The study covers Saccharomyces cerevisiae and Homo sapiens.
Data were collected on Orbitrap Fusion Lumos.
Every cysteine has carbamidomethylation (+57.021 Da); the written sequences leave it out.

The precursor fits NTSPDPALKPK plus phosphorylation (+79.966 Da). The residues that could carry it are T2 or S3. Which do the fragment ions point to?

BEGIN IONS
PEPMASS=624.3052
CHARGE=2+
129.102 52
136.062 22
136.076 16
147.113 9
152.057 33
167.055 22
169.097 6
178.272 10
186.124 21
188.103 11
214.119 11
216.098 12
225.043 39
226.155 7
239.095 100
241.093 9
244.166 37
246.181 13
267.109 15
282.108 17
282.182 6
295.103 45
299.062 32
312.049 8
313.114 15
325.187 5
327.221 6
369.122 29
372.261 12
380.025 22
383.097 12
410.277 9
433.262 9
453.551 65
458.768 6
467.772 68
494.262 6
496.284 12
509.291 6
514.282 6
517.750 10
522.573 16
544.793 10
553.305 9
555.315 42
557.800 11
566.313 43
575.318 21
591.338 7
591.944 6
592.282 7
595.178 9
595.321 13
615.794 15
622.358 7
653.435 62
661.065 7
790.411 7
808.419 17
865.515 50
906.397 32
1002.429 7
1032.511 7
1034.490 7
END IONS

When tested against b2 at 216.098 and y9 at 1032.511, the placement at S3 holds and the placement at T2 does not. The site is S3, that is, NTS(ph)PDPALKPK.

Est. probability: 99%
Explained peaks: 129.102: y1-H2O | 147.113: y1 | 188.103: a2 | 216.098: b2 | 226.155: y2-H2O | 244.166: y2 | 282.182: internal-PAL | 327.221: y6 2+ | 372.261: y3 | 383.097: b3 | 410.277: internal-PALK | 433.262: y8 2+ | 467.772: y9-H3PO4 2+ | 494.262: internal-PDPAL | 575.318: precursor-H3PO4 2+ | 595.178: b5 | 615.794: precursor-NH3 2+ | 622.358: internal-PDPALK | 653.435: y6 | 865.515: y8 | 1032.511: y9